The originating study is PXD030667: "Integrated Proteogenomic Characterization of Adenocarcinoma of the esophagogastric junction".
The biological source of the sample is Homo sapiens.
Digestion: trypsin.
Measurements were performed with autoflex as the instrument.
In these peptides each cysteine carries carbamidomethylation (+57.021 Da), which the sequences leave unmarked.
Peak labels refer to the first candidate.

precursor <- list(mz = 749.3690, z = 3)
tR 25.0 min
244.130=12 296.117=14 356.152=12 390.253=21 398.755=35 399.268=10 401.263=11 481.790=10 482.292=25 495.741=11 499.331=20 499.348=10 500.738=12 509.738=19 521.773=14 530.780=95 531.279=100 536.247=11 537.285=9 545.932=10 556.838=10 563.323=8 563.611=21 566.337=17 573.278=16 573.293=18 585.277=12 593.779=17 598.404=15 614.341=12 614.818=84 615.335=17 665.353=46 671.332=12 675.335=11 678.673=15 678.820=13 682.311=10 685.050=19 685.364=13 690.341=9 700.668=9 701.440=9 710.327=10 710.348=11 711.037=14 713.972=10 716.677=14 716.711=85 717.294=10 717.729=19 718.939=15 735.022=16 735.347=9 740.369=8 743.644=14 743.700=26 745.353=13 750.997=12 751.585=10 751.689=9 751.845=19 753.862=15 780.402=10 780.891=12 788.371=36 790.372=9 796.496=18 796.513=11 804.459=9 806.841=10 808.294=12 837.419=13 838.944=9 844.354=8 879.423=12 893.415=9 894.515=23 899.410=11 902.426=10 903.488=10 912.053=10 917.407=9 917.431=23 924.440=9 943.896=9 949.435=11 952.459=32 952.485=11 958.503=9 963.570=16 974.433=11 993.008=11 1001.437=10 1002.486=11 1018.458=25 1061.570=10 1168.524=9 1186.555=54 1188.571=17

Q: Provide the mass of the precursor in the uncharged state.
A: 2245.085 Da, found by subtracting 1.00728 from the m/z and multiplying the difference by 3.

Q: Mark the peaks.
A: 499.331 y4+, 598.404 y5+, 796.496 y7+, 398.755 y7++, 530.780 y9++, 614.818 y11++, 665.353 y12++, 780.402 y14++, 837.419 y15++, 952.459 y17++, 573.293 b5+, 788.371 b7+, 917.431 b8+, 1018.458 b9+, 509.738 b9++, 1186.555 b11+, 593.779 b11++, 481.790 y9-H3PO4++, 521.773 y9-H2O++, 838.944 y16-H3PO4++, 879.423 y16-NH3++, 903.488 y17-H3PO4++, 899.410 b8-H2O+, 1001.437 b9-NH3+, 500.738 b9-H2O++, 585.277 b11-NH3++, 717.294 b13-NH3++, 716.711 parent-H3PO4+++, 743.700 parent-NH3+++, 244.130 int DK, 531.279 y9++ isotope

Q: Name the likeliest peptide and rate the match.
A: VDKETNTETPAPS(+79.97)PTVVRPK (confidence 99%)

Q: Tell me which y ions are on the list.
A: y4, y5, y7, y9, y11, y12, y14, y15 and y17.

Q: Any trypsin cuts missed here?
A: 1 missed: after K3.